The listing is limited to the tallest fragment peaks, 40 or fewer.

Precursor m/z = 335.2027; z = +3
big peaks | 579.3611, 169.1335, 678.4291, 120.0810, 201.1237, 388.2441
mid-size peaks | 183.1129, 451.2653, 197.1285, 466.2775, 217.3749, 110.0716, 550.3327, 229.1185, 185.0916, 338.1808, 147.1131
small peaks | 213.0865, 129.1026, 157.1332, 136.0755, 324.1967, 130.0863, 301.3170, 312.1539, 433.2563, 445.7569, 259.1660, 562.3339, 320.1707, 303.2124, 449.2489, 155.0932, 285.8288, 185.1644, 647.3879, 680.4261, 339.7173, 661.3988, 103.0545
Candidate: LDPVLYRK, confident
Mods: none | Mass error: +0.1 ppm | Share of listed intensity explained: 67% | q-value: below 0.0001 | Measured neutral mass: 1002.586 Da
Interpreted peaks: 147.1131 -> y1; 303.2124 -> y2; 466.2775 -> y3; 579.3611 -> y4; 678.4291 -> y5; 339.7173 -> y5 2+; 388.2441 -> y6 2+; 259.1660 -> y6 3+; 445.7569 -> y7 2+; 229.1185 -> b2; 129.1026 -> y1-H2O; 130.0863 -> y1-NH3; 449.2489 -> y3-NH3; 562.3339 -> y4-NH3; 661.3988 -> y5-NH3; 201.1237 -> a2; 169.1335 -> internal-PV-CO; 185.0916 -> internal-DP-CO; 197.1285 -> internal-PV; 213.0865 -> internal-DP; 312.1539 -> internal-DPV; 320.1707 -> internal-YR; 433.2563 -> internal-LYR; 136.0755 -> Y immonium

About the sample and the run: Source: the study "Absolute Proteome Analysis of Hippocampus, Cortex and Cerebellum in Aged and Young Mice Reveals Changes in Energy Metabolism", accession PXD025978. The sample was taken from Mus musculus. Experimental condition: strain: C57BL/10J; extract: SDS lysate, MED FASP LysC and trypsin digest. Proteolysis: trypsin. Instrument used: Q Exactive HF. Fragmentation used: HCD.